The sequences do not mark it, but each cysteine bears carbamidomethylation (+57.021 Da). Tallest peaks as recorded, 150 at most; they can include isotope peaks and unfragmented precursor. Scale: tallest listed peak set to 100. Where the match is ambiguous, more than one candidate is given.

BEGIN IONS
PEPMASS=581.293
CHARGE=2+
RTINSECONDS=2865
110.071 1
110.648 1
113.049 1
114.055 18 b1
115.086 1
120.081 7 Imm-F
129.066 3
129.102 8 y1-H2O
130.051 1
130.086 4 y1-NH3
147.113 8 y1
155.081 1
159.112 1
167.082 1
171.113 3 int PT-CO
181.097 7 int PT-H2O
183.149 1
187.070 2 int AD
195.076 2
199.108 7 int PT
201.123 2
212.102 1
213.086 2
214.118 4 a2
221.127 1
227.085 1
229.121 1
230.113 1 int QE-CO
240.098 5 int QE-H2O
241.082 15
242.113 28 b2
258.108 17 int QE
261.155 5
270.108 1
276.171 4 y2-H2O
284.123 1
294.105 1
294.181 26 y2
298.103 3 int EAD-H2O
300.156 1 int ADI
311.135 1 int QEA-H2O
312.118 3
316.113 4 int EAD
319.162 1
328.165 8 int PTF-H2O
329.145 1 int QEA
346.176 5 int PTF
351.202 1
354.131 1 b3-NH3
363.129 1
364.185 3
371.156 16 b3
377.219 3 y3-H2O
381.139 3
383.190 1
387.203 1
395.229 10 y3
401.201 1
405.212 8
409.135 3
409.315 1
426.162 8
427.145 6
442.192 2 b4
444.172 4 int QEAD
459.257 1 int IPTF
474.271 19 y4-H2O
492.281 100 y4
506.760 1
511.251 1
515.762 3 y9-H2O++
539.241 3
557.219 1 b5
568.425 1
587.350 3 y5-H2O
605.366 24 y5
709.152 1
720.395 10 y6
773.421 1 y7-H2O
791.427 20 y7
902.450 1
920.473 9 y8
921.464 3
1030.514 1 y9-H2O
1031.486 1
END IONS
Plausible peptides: {"(+42.01)-AQEADIPTFK": 0.99}
Modifications: acetylation on the N-terminus; Formula: C52H80N12O18; Theoretical neutral mass: 1160.5714 Da; Matched intensity: 81%; Bond coverage: 9 of 9; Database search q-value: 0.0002; Protein: GTP-binding nuclear protein (410280, A0A7M7GYN2); Residues: 2-11; Measured neutral mass: 1160.571 Da

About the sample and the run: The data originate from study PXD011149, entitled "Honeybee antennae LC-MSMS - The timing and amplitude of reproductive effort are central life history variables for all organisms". Sample from Apis mellifera. Proteins were proteolysed with trypsin. Instrument = Q Exactive.